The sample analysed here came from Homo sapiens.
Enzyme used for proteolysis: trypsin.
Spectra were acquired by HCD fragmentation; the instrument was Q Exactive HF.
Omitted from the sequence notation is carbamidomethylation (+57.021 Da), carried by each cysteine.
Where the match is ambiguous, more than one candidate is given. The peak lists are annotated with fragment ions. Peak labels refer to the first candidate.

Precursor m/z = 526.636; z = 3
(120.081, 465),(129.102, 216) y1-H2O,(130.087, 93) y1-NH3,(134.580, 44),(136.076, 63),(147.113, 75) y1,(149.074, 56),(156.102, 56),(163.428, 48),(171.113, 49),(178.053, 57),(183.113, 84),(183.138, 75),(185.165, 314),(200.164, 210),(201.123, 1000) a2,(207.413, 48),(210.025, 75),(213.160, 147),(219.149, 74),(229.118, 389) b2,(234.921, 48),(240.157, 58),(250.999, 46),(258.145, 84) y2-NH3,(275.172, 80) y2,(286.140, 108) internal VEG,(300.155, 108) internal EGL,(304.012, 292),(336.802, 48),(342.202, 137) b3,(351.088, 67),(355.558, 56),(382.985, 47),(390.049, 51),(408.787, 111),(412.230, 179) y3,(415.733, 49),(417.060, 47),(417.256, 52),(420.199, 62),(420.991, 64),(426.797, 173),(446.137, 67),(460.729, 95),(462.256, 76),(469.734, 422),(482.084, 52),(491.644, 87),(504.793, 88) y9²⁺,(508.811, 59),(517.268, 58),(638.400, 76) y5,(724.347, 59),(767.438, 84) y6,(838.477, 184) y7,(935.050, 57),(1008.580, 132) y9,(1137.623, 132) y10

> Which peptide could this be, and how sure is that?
{"DLLVEGLAEILHQK": "almost certain, 99%"}

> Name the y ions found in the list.
y1, y2, y3, y5, y6, y7, y9 and y10.

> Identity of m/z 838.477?
m/z 838.477, ion y7, the last 7 residues (AEILHQK), charge 1+.

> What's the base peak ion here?
The peak at m/z 201.123 is assigned to a2, which represents the first 2 residues (DL), charge 1+, minus CO.